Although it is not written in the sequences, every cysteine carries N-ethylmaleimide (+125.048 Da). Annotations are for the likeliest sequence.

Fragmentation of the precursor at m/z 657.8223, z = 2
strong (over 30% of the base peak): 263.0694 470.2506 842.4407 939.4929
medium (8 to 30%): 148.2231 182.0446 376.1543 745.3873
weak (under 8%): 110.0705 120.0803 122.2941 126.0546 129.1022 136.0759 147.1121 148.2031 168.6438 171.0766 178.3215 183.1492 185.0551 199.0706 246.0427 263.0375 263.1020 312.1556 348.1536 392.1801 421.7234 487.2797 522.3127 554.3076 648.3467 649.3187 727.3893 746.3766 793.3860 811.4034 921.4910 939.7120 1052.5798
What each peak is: 147.1121 (y1 +K), 745.3873 (y6), 842.4407 (y7 +P), 421.7234 (y7++), 939.4929 (y8 +P), 470.2506 (y8++), 1052.5798 (y9 +L), 263.0694 (b2 +DM(ox)), 376.1543 (b3 +L), 129.1022 (y1-H2O), 921.4910 (y8-H2O), 199.0706 (b2-CH4SO), 312.1556 (b3-CH4SO), 120.0803 (imm F)
Peptide matches:
* DM(ox)LPPPPQFEK, probability 99%
Elemental formula: C60H91N13O18S | Monoisotopic mass: 1313.6326 Da | Bonds covered: 5 of 10 | Species: Rhodotorula toruloides | Neutral mass: 1313.630 Da

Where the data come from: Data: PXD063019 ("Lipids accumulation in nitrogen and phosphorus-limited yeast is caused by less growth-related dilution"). The study's record names Yarrowia lipolytica and Rhodotorula toruloides. Recorded for this sample: strain: IFO0880; material: cells; method: label-free data-dependent acquisition, Orbitrap Fusion Lumos. Protease for the digest: trypsin. Precursor fragmentation: HCD.